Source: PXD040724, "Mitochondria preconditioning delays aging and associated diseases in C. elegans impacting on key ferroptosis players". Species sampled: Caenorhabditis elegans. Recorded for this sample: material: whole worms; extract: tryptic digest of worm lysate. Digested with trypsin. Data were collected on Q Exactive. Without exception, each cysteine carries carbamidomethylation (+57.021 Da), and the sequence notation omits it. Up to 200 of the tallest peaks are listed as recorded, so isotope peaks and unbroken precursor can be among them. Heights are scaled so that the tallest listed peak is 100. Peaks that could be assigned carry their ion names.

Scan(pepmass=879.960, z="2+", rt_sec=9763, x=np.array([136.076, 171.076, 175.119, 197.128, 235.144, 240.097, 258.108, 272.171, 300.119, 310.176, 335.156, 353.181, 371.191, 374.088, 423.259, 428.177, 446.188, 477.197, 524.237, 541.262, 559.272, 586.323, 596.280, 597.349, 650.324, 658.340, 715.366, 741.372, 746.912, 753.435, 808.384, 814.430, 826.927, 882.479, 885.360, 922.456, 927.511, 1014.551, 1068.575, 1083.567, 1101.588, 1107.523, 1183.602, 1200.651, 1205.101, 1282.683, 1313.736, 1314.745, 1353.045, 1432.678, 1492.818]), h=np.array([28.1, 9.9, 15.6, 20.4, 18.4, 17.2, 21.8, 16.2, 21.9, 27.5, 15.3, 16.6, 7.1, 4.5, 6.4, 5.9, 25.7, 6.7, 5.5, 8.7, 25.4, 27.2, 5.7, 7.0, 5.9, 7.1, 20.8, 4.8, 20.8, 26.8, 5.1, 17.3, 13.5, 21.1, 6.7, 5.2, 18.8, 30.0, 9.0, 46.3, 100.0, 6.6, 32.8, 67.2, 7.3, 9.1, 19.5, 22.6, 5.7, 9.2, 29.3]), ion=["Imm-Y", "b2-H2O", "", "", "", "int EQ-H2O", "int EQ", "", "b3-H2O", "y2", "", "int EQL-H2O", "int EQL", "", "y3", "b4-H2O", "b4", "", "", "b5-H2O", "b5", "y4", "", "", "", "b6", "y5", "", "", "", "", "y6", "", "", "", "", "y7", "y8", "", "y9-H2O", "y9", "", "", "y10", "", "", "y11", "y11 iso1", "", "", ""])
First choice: TSEQLVSSLVEYIYK [almost certain]
Modified residues: none
Formula: C80H127N17O27
Monoisotopic mass: 1757.9087 Da
Explained intensity: 64%
Bond coverage: 10 of 14
Protein match: Arginase (argn-1, A0A1X7RC97)
Species: Caenorhabditis elegans
Precursor neutral mass: 1757.905 Da
Residues whose order the peaks leave open: T1-Q4, Y14-K15